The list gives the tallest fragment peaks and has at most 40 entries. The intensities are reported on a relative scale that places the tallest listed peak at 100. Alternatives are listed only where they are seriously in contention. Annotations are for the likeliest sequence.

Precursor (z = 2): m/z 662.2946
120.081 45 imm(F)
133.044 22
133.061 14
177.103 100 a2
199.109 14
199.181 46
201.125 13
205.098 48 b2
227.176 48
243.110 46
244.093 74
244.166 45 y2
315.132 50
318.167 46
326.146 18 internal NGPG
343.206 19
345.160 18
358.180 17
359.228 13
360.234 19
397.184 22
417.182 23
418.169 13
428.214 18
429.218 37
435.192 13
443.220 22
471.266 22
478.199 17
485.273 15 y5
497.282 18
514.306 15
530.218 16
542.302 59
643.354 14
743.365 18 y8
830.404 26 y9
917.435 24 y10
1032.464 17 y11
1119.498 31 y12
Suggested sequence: GFSDSSSNGPGSPK
Match confidence: 0.99
Mods: none
Monoisotopic mass: 1322.5739 Da
Precursor error: +0.6 ppm
Share of listed intensity explained: 33%
Bonds covered: 7 of 13
Protein match: dynamin GTPase (AXG93_1838s1110, A0A176WGT2)
Residues: 863-876
Protein's organism: Marchantia polymorpha
Residues whose order the peaks leave open: G1-F2, S7-G9, P10-S12, P13-K14

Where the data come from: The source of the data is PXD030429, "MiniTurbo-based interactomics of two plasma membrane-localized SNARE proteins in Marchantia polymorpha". Sample from Marchantia polymorpha. Protease used: trypsin. Spectra were acquired by HCD fragmentation; the instrument was Q Exactive.